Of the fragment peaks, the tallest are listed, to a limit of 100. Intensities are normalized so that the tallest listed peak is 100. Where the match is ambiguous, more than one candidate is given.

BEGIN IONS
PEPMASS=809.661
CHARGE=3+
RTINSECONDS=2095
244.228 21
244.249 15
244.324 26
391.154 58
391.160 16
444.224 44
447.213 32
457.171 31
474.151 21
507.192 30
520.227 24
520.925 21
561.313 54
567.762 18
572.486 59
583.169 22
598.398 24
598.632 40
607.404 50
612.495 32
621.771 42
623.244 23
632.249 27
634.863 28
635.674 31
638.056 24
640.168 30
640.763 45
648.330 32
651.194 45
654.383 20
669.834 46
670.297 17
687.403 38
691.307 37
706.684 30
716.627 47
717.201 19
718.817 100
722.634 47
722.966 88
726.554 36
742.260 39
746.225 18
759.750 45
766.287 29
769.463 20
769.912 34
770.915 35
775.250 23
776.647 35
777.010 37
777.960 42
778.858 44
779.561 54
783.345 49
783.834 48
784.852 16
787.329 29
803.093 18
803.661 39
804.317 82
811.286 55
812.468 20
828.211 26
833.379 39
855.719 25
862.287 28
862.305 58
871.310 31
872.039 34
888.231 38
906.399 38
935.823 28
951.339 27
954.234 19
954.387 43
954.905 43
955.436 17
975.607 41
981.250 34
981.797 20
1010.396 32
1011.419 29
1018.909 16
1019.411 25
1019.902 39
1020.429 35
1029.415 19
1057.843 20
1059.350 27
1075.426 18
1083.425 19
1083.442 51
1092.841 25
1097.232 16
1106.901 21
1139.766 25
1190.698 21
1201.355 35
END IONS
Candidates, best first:
* DFQEY[+79.9663]VEPGEDFPAS[+79.9663]PQRR (prob. 90%)
PTMs: phosphorylation on Y5 and phosphorylation on S15
Theoretical neutral mass: 2425.9617 Da
Cleavages seen: 5 of 18
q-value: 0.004
Species: Homo sapiens
Order not shown by the fragments: D1-Q3, Y5-V6, G9-R19
Peak assignments: y12^2 at 718.82; b6 at 862.31; y13^2 at 783.35; y12-98^2 at 669.83; y15^2 at 954.39; precursor-18^3 at 803.66; y16-17^2 at 1010.40; y16^2 13C at 1019.41; y11^2 at 670.30; y16^2 at 1018.91; b3 at 391.16

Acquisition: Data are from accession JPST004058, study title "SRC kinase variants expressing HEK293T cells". The sample is from Homo sapiens. Sample details: strain: HEK293T; material: cell lysate; extract: TiO2 phosphopeptide enrichment. The peptides result from digestion with trypsin.